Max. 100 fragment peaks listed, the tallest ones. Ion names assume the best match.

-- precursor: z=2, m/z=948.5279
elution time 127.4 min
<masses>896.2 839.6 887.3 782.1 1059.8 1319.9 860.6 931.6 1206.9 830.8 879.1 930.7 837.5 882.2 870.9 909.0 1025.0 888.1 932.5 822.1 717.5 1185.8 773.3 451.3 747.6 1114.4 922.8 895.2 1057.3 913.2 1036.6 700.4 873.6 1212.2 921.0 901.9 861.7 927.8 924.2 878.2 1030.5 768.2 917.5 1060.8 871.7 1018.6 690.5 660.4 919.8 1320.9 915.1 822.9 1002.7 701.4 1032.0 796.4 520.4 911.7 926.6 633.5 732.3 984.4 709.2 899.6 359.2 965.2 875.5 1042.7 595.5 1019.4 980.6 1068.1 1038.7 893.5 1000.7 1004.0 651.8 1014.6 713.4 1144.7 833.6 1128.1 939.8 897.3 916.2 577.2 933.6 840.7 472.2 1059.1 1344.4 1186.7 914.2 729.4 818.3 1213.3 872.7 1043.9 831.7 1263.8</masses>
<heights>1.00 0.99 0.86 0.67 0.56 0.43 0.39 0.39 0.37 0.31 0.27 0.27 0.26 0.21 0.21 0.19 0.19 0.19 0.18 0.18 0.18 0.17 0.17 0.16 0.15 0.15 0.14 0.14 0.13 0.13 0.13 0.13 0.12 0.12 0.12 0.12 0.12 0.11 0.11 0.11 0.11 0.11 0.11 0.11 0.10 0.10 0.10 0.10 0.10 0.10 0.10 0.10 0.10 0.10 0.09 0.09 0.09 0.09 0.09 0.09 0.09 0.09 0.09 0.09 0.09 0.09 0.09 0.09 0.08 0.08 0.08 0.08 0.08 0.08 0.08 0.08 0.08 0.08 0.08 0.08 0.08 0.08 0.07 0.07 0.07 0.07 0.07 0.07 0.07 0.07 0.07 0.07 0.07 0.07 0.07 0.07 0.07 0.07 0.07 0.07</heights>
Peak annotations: y5 (577.2), y6 (690.5), y7 (837.5), y9 (1036.6), y11 (1263.8), b2 (520.4), b3 (633.5), b4 (747.6), b5 (860.6), b6 (931.6), b7 (1059.8), b8 (1206.9), b9 (1319.9), b11++ (782.1), b12++ (839.6), y9-H2O (1018.6), b4-H2O (729.4), b7-NH3 (1042.7), b13++ or y13-H2O++ (896.2), parent-H2O++ (939.8), b5 13C (861.7), b6 13C (932.5), y9-H2O 13C (1019.4), b7-NH3 13C (1043.9), b7 13C (1060.8), b9 13C (1320.9)
Interpretation: SK[+304.2071]LNLAQFLNEDLS, probability 0.99
Monoisotopic mass: 1895.0325 Da
Error: +4.6 ppm
Backbone bonds with an ion: 10 of 13
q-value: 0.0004
Source protein: Condensin complex subunit 3 (NCAPG, Q9BPX3)
Location: 1002-1015
Protein's organism: Homo sapiens
Measured neutral mass: 1895.041 Da
Stretches of unproven order: S1-K2, N10-E11, L13-S14

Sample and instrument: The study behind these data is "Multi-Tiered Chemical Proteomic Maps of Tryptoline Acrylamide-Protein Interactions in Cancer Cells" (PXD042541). The biological material was derived from Homo sapiens. Experimental condition: strain: Ramos; material: cells. The protein sample was treated with trypsin for digestion. Note that fragmentation was by CID. Fragment tolerance: 0.5 m/z.